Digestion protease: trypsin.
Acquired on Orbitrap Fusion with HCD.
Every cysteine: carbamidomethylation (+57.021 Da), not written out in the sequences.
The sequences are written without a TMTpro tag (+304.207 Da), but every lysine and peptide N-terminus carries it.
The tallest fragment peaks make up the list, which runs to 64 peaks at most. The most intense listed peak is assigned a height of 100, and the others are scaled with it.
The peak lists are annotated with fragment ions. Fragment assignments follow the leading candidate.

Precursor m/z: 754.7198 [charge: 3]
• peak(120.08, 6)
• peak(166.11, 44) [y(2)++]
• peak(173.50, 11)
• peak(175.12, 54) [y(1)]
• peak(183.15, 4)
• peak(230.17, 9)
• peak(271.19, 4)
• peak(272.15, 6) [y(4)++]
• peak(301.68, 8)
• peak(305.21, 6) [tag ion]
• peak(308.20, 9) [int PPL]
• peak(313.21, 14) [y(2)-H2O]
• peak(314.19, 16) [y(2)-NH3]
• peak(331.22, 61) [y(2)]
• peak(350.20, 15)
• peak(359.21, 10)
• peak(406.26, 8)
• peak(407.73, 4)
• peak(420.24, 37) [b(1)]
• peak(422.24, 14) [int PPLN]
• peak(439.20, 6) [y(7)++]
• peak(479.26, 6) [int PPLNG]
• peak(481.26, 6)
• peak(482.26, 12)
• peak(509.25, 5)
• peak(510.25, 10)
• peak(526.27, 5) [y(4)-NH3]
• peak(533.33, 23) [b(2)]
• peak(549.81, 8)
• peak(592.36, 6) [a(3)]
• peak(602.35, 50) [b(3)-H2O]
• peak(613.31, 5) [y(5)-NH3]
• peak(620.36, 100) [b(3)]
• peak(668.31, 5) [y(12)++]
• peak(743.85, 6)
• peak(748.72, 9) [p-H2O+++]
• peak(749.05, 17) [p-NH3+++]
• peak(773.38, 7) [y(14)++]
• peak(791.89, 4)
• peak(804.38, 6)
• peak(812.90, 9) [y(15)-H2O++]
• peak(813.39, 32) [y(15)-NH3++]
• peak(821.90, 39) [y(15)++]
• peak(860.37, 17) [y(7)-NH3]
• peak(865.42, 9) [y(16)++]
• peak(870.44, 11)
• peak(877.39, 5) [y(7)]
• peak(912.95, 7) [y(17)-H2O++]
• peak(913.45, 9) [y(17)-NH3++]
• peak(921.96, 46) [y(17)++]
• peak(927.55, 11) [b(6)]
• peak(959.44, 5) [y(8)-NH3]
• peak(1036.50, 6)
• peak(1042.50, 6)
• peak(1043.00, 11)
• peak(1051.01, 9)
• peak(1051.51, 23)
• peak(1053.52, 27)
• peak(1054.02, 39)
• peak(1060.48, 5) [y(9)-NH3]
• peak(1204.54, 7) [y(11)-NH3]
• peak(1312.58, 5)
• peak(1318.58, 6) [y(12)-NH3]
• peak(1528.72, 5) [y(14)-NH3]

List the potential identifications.
1. DLSPPLNGSTVSCSPDRR (99%)

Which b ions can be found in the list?
b1, b2, b3 and b6.